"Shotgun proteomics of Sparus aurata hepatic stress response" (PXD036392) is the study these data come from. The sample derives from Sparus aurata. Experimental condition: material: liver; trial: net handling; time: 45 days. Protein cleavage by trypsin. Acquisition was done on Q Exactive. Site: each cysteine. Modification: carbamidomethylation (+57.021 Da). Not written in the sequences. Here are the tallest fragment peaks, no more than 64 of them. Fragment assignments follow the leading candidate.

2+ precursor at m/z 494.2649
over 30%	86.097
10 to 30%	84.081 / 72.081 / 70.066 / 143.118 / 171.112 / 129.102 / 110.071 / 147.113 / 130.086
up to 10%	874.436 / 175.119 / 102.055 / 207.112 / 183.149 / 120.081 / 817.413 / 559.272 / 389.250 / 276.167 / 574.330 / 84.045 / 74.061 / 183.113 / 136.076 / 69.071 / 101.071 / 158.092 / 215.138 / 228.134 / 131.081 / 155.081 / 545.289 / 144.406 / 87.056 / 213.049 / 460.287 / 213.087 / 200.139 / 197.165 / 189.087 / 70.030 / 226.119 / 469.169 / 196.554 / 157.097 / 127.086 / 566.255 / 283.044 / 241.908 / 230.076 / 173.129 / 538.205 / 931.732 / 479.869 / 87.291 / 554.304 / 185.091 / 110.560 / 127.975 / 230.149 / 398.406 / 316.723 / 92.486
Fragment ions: 175.119 y1 | 276.167 y2 | 389.250 y3 | 460.287 y4 | 574.330 y5 | 817.413 y8 | 874.436 y9 | 171.112 b2 | 228.134 b3 | 158.092 y1-NH3 | 143.118 a2 | 200.139 a3 | 215.138 int IT | 74.061 imm T | 84.045 imm E-H2O | 86.097 imm L/I | 87.056 imm N | 102.055 imm E
Peptide call: IGGGENAITR
Confidence in the match: 0.99
Molecular formula: C40H70N14O15 | Calculated mass: 986.5145 Da | Mass error: +0.7 ppm | From protein: methylcrotonoyl-CoA carboxylase (si:ch211-198n5.11, A0A671VVN2) | Residues: 103-112